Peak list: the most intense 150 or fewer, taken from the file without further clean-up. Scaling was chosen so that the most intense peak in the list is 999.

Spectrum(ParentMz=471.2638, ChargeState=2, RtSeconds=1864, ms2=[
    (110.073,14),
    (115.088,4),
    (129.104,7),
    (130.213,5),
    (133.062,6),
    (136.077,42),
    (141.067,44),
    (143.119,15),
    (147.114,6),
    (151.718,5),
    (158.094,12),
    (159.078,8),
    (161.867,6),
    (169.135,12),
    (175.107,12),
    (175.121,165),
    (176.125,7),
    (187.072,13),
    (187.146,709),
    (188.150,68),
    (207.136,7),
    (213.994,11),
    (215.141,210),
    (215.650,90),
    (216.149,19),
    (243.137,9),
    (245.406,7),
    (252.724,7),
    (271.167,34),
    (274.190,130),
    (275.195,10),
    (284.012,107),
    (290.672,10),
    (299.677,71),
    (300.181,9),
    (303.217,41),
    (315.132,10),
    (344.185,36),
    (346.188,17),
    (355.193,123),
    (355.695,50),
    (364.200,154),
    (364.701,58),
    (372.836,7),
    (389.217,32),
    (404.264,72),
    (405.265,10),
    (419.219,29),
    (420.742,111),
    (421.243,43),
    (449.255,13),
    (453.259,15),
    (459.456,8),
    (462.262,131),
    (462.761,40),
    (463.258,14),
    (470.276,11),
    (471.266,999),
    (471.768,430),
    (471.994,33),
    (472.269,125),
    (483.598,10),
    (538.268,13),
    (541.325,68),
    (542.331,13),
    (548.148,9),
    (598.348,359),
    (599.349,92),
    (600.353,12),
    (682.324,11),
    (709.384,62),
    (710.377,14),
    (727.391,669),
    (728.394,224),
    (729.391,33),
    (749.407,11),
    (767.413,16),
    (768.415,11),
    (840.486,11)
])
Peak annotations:
- 175.12: y1
- 303.22: y2
- 404.26: y3
- 541.33: y4
- 271.17: y4²⁺
- 598.35: y5
- 299.68: y5²⁺
- 727.39: y6
- 364.20: y6²⁺
- 420.74: y7²⁺
- 215.14: b2
- 344.19: b3
- 538.27: b5
- 767.41: b7
- 158.09: y1-NH3
- 290.67: y5-H2O²⁺
- 709.38: y6-H2O
- 355.19: y6-H2O²⁺
- 749.41: b7-H2O
- 187.15: a2
- 462.26: prec-H2O²⁺
- 471.27: prec²⁺
- 159.08: int. EG-CO
- 187.07: int. EG
- 243.14: int. LE
- 110.07: imm. H
- 176.13: y1 isotope
- 188.15: a2 isotope
- 300.18: y5²⁺ isotope
- 355.70: y6-H2O²⁺ isotope
- 364.70: y6²⁺ isotope
- 405.27: y3 isotope
- 421.24: y7²⁺ isotope
- 462.76: prec-H2O²⁺ isotope
- 463.26: prec-H2O²⁺ 2nd isotope
- 471.77: prec²⁺ isotope
- 472.27: prec²⁺ 2nd isotope
- 542.33: y4 isotope
- 599.35: y5 isotope
- 600.35: y5 2nd isotope
- 728.39: y6 isotope
- 729.39: y6 2nd isotope
- 768.42: b7 isotope
Top candidate: TLEGHTKR (0.99)
Molecular formula: C39H68N14O13
Calculated mass: 940.5090 Da
Mass error: +4.3 ppm
Explained intensity: 87%
Species: Homo sapiens
Measured neutral mass: 940.513 Da
Order taken from the database: none

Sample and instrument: The material is from Homo sapiens. Fragmentation by HCD.